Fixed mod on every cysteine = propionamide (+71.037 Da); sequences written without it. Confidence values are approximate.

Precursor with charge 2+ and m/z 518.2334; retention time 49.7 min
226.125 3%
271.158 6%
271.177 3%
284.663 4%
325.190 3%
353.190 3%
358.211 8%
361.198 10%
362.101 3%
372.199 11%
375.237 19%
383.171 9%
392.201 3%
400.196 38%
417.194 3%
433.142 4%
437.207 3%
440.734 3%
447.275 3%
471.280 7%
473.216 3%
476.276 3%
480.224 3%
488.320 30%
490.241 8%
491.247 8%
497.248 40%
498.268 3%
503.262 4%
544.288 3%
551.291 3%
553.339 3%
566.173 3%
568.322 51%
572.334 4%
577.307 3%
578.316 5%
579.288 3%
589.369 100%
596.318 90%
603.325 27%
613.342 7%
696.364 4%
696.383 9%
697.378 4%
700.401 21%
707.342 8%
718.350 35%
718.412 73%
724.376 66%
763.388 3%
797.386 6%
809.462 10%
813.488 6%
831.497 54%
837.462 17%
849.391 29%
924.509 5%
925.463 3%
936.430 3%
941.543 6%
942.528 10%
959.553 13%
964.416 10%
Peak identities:
mz,ion
361.198,y2
433.142,b4
473.216,y3-NH3
490.241,y3
603.325,y4
718.350,y5
849.391,y6
964.416,y7
Plausible peptides:
1) ADMDLEWR [0.90]
Mods: none; Chemical formula: C44H66N12O15S; Calculated monoisotopic mass: 1034.4491 Da; Error: +3.0 ppm; Intensity explained: 13%; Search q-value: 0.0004; Precursor neutral mass: 1034.452 Da

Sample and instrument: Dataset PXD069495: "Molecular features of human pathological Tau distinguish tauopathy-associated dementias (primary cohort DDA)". Sample from Homo sapiens. Recorded for this sample: material: cerebral cortex; clinical group: Alzheimer disease; extract: sarkosyl-insoluble fraction. The proteins underwent trypsin digestion. Note that the instrument was timsTOF Pro.